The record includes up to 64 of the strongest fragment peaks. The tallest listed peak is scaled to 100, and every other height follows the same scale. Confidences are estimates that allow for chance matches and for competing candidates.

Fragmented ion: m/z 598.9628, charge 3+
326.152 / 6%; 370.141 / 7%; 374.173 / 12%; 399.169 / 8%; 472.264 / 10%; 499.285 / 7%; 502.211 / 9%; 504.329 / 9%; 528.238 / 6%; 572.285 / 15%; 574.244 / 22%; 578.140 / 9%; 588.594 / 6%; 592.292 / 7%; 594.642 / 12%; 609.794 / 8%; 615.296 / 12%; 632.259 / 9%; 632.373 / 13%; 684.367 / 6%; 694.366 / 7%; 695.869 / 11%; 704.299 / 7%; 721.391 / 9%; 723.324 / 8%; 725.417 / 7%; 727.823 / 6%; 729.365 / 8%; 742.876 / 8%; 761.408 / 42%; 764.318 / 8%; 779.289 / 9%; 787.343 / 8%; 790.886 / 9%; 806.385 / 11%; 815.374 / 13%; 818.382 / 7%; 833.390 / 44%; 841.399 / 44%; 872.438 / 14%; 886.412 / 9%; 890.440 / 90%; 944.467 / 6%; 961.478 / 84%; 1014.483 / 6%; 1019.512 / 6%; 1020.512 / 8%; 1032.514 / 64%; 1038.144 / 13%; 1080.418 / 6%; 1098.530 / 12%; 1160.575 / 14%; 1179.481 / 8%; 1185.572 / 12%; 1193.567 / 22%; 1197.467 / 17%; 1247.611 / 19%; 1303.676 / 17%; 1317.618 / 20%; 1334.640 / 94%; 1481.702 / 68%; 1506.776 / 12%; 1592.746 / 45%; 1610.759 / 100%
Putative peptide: LAEFSSQAAEEEEKVK
Confidence in the match: 99%
Alternative assignments: none
Molecular formula: C77H123N19O30; Precursor error: -1.0 ppm; Cleavages seen: 11 of 15; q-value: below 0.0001; Protein's organism: Homo sapiens
Identified fragments: 572.29 y10-NH3 2+ | 615.30 y11-H2O 2+ | 632.37 y5 | 761.41 y6 | 841.40 y15 2+ | 872.44 y7-H2O | 890.44 y7 | 944.47 y8-NH3 | 961.48 y8 | 1032.51 y9 | 1160.58 y10 | 1247.61 y11 | 1317.62 y12-NH3 | 1334.64 y12 | 1481.70 y13 | 1592.75 y14-H2O | 1610.76 y14

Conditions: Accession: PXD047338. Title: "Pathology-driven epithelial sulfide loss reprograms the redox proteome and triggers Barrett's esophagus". The sample comes from Homo sapiens. Biopsies lysed in HEN buffer with NBF-Cl; persulfidated proteins enriched (dimedone-based switch) or total proteome after methanol/chloroform precipitation; trypsin digestion, HLB desalting; nanoLC C18 gradient, timsTOF Pro 2 PASEF DDA; PEAKS Online. Experimental condition: material: esophageal biopsy. Cleaved with trypsin. Source instrument: timsTOF Pro 2.